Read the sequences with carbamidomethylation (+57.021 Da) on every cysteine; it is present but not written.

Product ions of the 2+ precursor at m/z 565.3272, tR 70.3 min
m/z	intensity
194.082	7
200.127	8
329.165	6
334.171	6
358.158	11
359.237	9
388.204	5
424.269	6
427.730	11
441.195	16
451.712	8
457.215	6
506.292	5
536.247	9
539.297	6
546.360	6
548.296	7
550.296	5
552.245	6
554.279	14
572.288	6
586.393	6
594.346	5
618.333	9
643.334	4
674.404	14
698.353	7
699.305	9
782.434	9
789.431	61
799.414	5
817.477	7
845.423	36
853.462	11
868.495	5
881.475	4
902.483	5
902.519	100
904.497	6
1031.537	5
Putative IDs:
- NIIDELTIAK (very likely, 90%)
PTMs: none; Share of listed intensity explained: 41%; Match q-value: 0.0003; Species: Flavobacterium johnsoniae; Precursor neutral mass: 1128.640 Da; Order not fixed by the main ion series: N1-I2, E5-T7, I8-K10
Assignments:
y6: 674.404
y7: 789.431
y8: 902.519
b7: 799.414
int IDE: 358.158

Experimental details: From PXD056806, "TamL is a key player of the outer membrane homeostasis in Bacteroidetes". Sample: Flavobacterium johnsoniae. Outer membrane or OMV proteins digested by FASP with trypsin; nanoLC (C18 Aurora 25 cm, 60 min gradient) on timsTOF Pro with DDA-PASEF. Recorded for this sample: medium: CYE medium. The peptides result from digestion with trypsin. Which instrument? timsTOF Pro.